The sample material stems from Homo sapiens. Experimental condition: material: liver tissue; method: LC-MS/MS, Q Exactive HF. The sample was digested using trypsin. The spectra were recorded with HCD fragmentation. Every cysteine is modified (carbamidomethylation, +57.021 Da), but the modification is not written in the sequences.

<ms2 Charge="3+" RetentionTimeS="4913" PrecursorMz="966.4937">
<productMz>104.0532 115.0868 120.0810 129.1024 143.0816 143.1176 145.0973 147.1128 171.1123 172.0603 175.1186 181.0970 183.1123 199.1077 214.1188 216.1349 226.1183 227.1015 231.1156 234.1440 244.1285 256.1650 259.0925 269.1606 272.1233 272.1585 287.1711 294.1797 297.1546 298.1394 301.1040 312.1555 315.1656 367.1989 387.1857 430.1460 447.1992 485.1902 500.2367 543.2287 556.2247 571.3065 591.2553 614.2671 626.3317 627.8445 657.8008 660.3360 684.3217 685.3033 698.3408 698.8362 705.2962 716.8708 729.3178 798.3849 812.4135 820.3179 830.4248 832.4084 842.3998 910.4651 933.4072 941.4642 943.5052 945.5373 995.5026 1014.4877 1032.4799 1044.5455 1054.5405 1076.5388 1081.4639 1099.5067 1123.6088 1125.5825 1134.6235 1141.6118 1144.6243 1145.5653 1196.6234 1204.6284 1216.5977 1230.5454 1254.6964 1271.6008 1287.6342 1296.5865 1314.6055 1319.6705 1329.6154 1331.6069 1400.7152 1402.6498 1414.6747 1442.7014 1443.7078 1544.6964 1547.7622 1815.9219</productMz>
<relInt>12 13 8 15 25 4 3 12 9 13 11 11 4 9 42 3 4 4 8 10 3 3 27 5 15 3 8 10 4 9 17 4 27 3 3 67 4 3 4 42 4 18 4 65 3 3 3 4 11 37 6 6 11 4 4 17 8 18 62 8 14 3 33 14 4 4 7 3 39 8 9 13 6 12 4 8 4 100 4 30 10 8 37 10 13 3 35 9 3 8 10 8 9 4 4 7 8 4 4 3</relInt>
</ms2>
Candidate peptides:
1. [Carbamyl]-VATPVDWKDGDSVMVLPTIPEEEAKK 90%
Mods: carbamylation on the N-terminus | Monoisotopic mass: 2896.4528 Da | Error: +2.2 ppm | Matched intensity: 34% | Backbone bonds with an ion: 11 of 25 | Protein match: Peroxiredoxin-6 (PRDX6, P30041) | Location: 175-200 | Observed mass: 2896.459 Da | Order not shown by the fragments: P4-S12, V13-M14, P20-K25
Annotation: immonium M (104.0532); a1 (115.0868); y1-H2O (129.1024); b1 (143.0816); y1 (147.1128); b2 (214.1188); a3 (287.1711); b3-H2O (297.1546); PVD internal (312.1555); b3 (315.1656); PEEE internal (485.1902); PEEEA internal (556.2247); y10 2+ (571.3065); PVDWK internal (626.3317); y11 2+ (627.8445); b12 2+ (657.8008); PEEEAK internal (684.3217); b13-H2O 2+ (698.3408); b13-H2O 2+ 13C (698.8362); y7-H2O (812.4135); y7 (830.4248); y8 (943.5052); y9 (1044.5455); y10-H2O (1123.6088); y10 (1141.6118); y11 (1254.6964); b12-H2O (1296.5865); b12 (1314.6055); b14 (1544.6964)